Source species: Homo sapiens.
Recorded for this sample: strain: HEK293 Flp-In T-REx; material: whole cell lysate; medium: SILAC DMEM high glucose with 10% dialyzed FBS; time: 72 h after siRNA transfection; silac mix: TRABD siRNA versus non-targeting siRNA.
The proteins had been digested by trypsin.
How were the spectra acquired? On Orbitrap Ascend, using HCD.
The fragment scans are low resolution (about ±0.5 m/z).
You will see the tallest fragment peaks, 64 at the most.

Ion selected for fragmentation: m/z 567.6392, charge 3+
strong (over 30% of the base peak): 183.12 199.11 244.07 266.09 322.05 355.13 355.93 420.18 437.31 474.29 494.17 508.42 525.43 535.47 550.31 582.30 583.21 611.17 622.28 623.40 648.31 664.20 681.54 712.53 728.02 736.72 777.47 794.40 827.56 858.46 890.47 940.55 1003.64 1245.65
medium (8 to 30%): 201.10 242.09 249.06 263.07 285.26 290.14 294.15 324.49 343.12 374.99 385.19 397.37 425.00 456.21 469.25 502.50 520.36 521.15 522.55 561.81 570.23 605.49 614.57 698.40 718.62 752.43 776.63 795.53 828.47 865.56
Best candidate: IDQVNQLLELDHQK(+8)
Confidence: 0.99
Molecular formula: C67[13C]6H121N19[15N]2O25
Calculated mass: 1699.8984 Da
Matched intensity: 34%
Bonds covered: 10 of 13
Taxon: Homo sapiens
Residues the ladder does not order: Q3-V4, H12-K14
Explained peaks:
y3: 420.18
y4: 535.47
y5: 648.31
y6: 777.47
y7: 890.47
y8: 1003.64
y8++: 502.50
y10: 1245.65
y10++: 623.40
y12++: 736.72
y13++: 794.40
b4: 456.21
b5: 570.23
b6: 698.40
y10-H2O++: 614.57
b7-H2O++: 397.37
a2: 201.10
p-H2O+++: 561.81